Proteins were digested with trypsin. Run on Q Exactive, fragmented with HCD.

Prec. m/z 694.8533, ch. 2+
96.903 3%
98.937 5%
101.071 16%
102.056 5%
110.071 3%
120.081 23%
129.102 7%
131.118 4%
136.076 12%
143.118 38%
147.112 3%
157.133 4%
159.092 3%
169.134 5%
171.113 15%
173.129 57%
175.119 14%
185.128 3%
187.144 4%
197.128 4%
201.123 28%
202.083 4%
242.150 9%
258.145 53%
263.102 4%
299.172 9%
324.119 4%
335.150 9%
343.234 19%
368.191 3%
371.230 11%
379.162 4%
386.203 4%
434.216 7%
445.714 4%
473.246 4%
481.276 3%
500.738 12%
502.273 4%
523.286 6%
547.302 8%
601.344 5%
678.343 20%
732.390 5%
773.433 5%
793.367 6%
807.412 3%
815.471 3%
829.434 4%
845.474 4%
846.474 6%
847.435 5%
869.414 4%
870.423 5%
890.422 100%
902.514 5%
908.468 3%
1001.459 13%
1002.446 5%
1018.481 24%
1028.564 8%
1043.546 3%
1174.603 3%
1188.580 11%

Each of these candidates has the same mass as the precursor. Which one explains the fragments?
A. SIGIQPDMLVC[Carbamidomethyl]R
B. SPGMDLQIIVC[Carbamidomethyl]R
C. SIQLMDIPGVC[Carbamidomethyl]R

Chosen: A (SIGIQPDMLVC[Carbamidomethyl]R). Ion matches (b and y): 13 for A, 4 for B and 5 for C.

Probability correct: 0.99
Fragment matches: 175.12 y1; 335.15 y2; 434.22 y3; 547.30 y4; 678.34 y5; 793.37 y6; 890.42 y7; 445.71 y7(2+); 1018.48 y8; 1188.58 y10; 201.12 b2; 258.15 b3; 371.23 b4; 1001.46 y8-NH3; 500.74 y8-H2O(2+); 481.28 b5-H2O; 173.13 a2; 343.23 a4; 143.12 int IG-CO; 171.11 int IG; 242.15 int IQ; 299.17 int GIQ; 101.07 imm(Q)